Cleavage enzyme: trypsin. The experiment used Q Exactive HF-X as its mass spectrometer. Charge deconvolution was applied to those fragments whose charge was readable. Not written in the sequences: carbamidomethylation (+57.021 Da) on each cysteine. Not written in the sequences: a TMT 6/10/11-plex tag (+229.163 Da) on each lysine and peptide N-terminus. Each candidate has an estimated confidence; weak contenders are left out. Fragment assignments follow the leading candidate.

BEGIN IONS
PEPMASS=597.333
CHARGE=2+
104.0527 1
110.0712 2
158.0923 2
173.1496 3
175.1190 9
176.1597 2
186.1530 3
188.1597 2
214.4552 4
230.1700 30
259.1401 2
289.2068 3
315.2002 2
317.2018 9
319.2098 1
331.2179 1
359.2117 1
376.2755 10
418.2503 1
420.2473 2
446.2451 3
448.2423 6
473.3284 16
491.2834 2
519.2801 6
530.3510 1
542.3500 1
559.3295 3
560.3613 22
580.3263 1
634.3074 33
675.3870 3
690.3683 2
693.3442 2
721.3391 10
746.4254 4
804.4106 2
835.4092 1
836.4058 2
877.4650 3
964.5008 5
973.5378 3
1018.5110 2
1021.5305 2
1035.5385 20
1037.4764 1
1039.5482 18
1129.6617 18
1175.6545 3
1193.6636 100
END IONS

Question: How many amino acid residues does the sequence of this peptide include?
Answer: The peptide is 7 residues long.

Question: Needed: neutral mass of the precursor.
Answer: The m/z less the proton mass (1.00728), all multiplied by 2, is 1192.651 Da.

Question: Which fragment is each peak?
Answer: [(104.0527, "imm(M)"), (230.1700, "intact tag"), (289.2068, "a1"), (317.2018, "b1"), (376.2755, "y1"), (420.2473, "a2"), (448.2423, "b2"), (473.3284, "y2"), (491.2834, "a3"), (519.2801, "b3"), (542.3500, "y3-H2O"), (560.3613, "y3"), (634.3074, "b4"), (675.3870, "y4"), (693.3442, "a5"), (721.3391, "b5"), (746.4254, "y5"), (877.4650, "y6"), (1193.6636, "parent")]

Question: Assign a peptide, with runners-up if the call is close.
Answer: SMADSPK
Assignment confidence: confident, 99%
Competing matches: -

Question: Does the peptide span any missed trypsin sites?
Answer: Missed cleavages: none.

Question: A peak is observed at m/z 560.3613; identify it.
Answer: The ion at m/z 560.3613 is y3, corresponding to the last 3 residues (SPK), charge 1+.

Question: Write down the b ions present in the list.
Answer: b1, b2, b3, b4 and b5.

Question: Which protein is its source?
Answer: Dual oxidase maturation factor 1 (DUOXA1, Q1HG43), residues 309 to 315.